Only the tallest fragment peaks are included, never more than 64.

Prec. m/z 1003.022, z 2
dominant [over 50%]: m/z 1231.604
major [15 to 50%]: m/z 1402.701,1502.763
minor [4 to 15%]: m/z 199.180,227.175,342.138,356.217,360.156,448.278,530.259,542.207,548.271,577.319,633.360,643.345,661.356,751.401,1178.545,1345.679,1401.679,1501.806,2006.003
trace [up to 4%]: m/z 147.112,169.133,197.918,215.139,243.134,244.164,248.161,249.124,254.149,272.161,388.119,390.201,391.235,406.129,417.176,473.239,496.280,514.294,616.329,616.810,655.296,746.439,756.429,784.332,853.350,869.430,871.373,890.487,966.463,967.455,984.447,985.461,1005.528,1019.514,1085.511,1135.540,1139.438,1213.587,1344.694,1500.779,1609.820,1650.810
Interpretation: LLEFTGIPDEAEIESLTK (prob. 0.99)
Modifications: none
Chemical formula: C90H145N19O32
Explained intensity: 62%
Taxon: Sordaria macrospora
Observed mass: 2004.029 Da
Residues the ladder does not order: T5-G6, P8-D9, A11-I13, S15-L16
Fragment ions: 147.112 y1+, 199.180 a2+, 215.139 LT internal, 227.175 b2+, 243.134 LE internal, 248.161 y2+, 249.124 FT internal, 254.149 TGI-H2O internal, 272.161 TGI internal, 356.217 b3+, 390.201 LEF internal, 448.278 y4+, 542.207 PDEAE internal, 577.319 y5+, 633.360 a6+, 643.345 b6-H2O+, 655.296 PDEAEI internal, 661.356 b6+, 756.429 b7-H2O+, 890.487 y8+, 1019.514 y9+, 1213.587 y11-H2O+, 1231.604 y11+, 1344.694 y12+, 1502.763 y14+

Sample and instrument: The sample material stems from Sordaria macrospora. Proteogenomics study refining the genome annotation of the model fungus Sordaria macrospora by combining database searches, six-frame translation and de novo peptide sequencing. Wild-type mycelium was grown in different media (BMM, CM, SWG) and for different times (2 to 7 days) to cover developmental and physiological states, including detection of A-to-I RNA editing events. Conditions of this sample: strain: R19027 (wild type); genotype: wild type; genome: PRJNA391581; material: mycelium; time: 7 days; medium: BMM liquid medium; method: trypsin digestion, pH 8. Cleavage enzyme: trypsin.